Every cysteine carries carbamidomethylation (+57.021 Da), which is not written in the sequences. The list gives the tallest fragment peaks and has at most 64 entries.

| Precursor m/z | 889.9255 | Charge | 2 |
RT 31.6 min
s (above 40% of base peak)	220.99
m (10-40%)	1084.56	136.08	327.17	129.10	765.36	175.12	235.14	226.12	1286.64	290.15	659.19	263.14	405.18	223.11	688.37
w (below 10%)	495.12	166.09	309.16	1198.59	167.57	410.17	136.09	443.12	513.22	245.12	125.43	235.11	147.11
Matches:
* YVM[+15.9949]GNNPADLLAVDS[+27.9949]R (prob. 0.90)
Mods: oxidation on M3 and formylation on S15
Formula: C75H119N21O27S
Source protein: Desmoglein-1 (DSG1, Q02413)
Position in protein: 423-438
Species: Homo sapiens
Neutral mass: 1777.836 Da
Stretches of unproven order: Y1-V2, G4-N5, P7-L10, L11-V13
Annotated peaks: 1084.56 = y10 | 136.08 = imm(Y) | 175.12 = y1 | 235.14 = a2 | 290.15 = y2 | 263.14 = b2 | 405.18 = y3 | 688.37 = y6 | 1198.59 = y11 | 410.17 = b3 | 245.12 = b2-H2O

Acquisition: The sample material stems from Toxoplasma gondii RH. Conditions of this sample: strain: RH TIR1; material: tachyzoites grown in human foreskin fibroblasts; genotype: parental (RHTIR1); treatment: no auxin (IAA); time: 48 h post-infection; extract: anti-HA immunoprecipitate. The digestion used trypsin. Instrument: Q Exactive HF (fragmentation by HCD).